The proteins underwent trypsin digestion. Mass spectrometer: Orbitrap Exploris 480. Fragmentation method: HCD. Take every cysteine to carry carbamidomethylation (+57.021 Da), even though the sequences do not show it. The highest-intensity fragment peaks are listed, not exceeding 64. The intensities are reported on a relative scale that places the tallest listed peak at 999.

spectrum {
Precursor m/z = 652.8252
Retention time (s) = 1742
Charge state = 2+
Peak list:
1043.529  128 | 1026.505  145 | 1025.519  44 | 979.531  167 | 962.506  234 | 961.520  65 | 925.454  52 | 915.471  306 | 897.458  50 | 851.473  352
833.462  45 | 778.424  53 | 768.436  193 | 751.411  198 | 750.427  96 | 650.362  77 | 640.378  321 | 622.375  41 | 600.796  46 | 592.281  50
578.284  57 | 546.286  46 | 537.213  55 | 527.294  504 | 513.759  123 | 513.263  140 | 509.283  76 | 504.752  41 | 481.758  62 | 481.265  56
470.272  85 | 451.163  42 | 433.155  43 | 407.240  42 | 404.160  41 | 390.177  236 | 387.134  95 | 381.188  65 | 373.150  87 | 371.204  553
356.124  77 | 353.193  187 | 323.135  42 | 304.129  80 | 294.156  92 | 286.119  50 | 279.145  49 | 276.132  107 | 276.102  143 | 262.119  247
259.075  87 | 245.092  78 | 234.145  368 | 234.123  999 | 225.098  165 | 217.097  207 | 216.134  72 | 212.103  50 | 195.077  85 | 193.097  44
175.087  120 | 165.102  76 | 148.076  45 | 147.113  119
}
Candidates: {"NFQM[+15.9949]QLGVHSK": "99%"}
Modifications: oxidation on M4
Theoretical neutral mass: 1303.6343 Da
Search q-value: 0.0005
Observed mass: 1303.636 Da
Peak assignments: y1 at 147.113; y2-H2O at 216.134; internal HS at 225.098; a2 at 234.123; y2 at 234.145; b2-NH3 at 245.092; b2 at 262.119; internal QM[+15.9949] at 276.102; internal FQ at 276.132; internal GVH at 294.156; y3-H2O at 353.193; y3 at 371.204; b3-NH3 at 373.150; internal GVHS at 381.188; b3 at 390.177; internal QM[+15.9949]Q at 404.160; internal LGVH at 407.240; y4 at 470.272; y5-H2O at 509.283; y9-H2O^2 at 513.263; y9-NH3^2 at 513.759; y5 at 527.294; b4 at 537.213; y6 at 640.378; y7-H2O at 750.427; y7-NH3 at 751.411; y7 at 768.436; y8-CH4SO at 851.473; y8-H2O at 897.458; y8 at 915.471; y9-CH4SO at 979.531; y9-H2O at 1025.519; y9-NH3 at 1026.505; y9 at 1043.529